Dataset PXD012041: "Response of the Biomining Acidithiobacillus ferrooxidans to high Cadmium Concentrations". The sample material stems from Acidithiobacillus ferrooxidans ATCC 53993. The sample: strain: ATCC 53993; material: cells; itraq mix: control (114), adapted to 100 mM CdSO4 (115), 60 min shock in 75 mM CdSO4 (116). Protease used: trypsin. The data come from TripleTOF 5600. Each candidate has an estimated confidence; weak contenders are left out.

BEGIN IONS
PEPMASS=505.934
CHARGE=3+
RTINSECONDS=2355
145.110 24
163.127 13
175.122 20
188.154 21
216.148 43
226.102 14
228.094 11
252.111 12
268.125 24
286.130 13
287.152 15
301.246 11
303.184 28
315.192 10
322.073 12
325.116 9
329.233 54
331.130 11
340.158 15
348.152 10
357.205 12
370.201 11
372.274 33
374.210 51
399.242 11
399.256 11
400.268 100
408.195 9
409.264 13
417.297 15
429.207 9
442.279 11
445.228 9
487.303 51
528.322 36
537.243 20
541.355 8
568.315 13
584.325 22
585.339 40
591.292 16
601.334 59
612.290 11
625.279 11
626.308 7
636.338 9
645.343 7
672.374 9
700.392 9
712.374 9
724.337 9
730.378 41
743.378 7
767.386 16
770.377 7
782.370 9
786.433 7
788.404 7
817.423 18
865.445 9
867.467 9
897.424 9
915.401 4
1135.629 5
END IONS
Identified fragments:
y1 +R 175.12
y3 +AQ 374.21
y4 +L 487.30
y5 +N 601.33
y6 +E 730.38
y7 +S 817.42
b1 +(+144.10)-A 216.15
b2 +L 329.23
b3 +A 400.27
b4 +Q 528.32
b5 +G 585.34
b7 +NS 786.43
y5-NH3 584.33
y6-H2O 712.37
b5-NH3 568.32
a1 188.15
a3 372.27
whole tag 145.11
Possible sequences:
1) (+144.10)-ALAQGNSENLAQR, 99%
Modified residues: an iTRAQ 4-plex tag on the N-terminus; Calculated monoisotopic mass: 1514.7923 Da; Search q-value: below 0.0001; From protein: Uncharacterized protein (DN052_09715, A0A2W1K3F0); Species: Acidithiobacillus ferrooxidans; Precursor neutral mass: 1514.780 Da; Order not fixed by the main ion series: A11-Q12